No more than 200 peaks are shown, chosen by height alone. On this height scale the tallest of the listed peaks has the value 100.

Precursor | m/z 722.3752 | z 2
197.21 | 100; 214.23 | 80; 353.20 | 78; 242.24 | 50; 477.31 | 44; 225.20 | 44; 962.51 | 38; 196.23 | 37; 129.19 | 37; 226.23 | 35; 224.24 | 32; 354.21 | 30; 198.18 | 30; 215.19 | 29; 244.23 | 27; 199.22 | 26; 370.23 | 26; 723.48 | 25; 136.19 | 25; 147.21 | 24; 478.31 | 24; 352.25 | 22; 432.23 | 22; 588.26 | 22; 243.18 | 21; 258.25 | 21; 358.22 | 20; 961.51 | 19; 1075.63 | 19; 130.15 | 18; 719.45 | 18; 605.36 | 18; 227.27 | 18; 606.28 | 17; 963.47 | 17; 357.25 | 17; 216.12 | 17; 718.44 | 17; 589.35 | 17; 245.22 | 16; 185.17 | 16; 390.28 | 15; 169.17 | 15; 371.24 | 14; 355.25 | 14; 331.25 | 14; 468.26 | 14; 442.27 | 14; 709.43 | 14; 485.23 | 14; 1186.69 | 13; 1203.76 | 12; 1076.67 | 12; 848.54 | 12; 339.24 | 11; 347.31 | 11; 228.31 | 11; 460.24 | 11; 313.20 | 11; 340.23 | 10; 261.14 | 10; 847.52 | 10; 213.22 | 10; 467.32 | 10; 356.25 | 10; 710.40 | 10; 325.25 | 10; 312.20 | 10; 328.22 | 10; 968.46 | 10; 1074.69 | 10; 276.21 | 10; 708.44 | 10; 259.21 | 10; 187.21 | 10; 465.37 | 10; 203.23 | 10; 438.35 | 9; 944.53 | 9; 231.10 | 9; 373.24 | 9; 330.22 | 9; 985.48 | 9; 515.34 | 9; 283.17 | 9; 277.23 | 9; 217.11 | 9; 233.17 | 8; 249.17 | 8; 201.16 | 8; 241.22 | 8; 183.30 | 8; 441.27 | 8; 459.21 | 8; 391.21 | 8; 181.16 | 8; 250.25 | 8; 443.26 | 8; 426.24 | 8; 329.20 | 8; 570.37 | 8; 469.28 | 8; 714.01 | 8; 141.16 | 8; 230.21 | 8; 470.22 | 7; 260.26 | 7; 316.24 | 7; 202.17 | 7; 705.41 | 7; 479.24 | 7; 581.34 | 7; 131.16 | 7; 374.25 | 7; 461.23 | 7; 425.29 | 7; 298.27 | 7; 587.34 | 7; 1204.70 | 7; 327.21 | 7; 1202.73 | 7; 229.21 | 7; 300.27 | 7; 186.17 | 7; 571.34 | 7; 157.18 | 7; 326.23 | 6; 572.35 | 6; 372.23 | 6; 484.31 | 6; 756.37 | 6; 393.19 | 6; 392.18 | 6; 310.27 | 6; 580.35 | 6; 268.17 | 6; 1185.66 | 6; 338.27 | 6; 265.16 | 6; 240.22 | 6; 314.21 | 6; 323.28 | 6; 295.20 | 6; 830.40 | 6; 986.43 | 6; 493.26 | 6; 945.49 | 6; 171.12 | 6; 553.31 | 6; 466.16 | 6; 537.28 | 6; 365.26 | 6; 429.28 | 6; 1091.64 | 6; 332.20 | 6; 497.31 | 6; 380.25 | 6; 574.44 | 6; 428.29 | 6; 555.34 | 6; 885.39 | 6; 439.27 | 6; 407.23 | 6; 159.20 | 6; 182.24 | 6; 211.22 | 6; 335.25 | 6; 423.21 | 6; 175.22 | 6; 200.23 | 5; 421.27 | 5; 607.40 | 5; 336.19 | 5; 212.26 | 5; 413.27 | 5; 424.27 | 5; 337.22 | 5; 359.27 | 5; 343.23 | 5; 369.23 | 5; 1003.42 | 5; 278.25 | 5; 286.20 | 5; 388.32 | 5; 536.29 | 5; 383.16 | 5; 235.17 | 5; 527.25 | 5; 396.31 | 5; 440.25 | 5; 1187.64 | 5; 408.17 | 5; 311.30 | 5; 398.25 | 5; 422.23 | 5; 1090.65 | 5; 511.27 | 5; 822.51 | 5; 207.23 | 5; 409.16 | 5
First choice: QLQINELQSNEK
How sure: near certain, 99%
Mods: none
Chemical formula: C60H102N18O23
Calculated monoisotopic mass: 1442.7365 Da
Neutral mass: 1442.736 Da
Order not fixed by the main ion series: Q1-L2
Peak assignments:
  129.19 y1-H2O
  147.21 y1
  214.23 a2
  224.24 b2-H2O
  225.20 b2-NH3
  242.24 b2
  258.25 y2-H2O
  276.21 y2
  352.25 b3-H2O
  353.20 b3-NH3
  370.23 b3
  373.24 y3-NH3
  390.28 y3
  460.24 y4-NH3
  465.37 b4-H2O
  477.31 y4
  580.35 b5-NH3
  605.36 y5
  708.44 b6-H2O
  709.43 b6-NH3
  718.44 y6
  822.51 b7-NH3
  847.52 y7
  961.51 y8
  1074.69 y9
  1202.73 y10

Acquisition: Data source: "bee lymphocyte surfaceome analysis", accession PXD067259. Species of origin: Apis mellifera. Conditions of this sample: material: hemocytes; extract: cell-surface tryptic shaving peptides. The enzyme used for digestion was trypsin. The instrument in this experiment was Orbitrap Exploris 240; ions were fragmented by HCD. MS2 resolution: low (0.5 m/z tolerance).